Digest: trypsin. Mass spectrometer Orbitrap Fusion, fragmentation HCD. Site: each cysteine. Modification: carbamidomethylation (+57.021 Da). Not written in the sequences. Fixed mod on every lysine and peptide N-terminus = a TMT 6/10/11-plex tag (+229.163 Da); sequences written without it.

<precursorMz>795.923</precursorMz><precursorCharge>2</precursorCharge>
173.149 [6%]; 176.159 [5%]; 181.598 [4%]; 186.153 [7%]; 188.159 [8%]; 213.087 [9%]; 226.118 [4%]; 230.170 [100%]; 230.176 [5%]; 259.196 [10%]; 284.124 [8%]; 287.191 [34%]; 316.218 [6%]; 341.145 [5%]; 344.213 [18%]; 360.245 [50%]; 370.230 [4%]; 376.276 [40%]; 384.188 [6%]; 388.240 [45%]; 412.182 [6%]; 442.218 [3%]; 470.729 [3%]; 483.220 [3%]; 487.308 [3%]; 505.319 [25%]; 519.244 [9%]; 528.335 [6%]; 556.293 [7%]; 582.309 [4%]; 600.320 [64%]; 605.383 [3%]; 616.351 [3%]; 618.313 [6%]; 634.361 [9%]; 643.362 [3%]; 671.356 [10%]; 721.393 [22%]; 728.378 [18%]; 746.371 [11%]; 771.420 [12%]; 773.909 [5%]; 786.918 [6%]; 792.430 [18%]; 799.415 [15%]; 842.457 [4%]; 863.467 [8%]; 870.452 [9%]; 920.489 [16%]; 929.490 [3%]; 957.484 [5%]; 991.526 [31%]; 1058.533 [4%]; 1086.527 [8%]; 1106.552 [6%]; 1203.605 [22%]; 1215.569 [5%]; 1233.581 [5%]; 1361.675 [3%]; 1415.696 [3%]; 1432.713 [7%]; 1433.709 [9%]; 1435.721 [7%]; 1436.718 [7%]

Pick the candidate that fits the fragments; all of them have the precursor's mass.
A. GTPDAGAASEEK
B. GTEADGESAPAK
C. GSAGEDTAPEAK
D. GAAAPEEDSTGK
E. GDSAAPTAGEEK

A, sequence GTPDAGAASEEK.

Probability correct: 0.99
Fragment ions:
376.28 y1
505.32 y2
634.36 y3
721.39 y4
792.43 y5
863.47 y6
920.49 y7
991.53 y8
1106.55 y9
1203.61 y10
287.19 b1
388.24 b2
600.32 b4
671.36 b5
728.38 b6
799.42 b7
870.45 b8
957.48 b9
1086.53 b10
1215.57 b11
487.31 y2-H2O
616.35 y3-H2O
370.23 b2-H2O
582.31 b4-H2O
259.20 a1
360.25 a2
643.36 a5
771.42 a7
842.46 a8
929.49 a9
1058.53 a10
786.92 parent-H2O^2
213.09 int PD
284.12 int PDA
341.15 int PDAG
412.18 int PDAGA
483.22 int PDAGAA
230.17 cleaved tag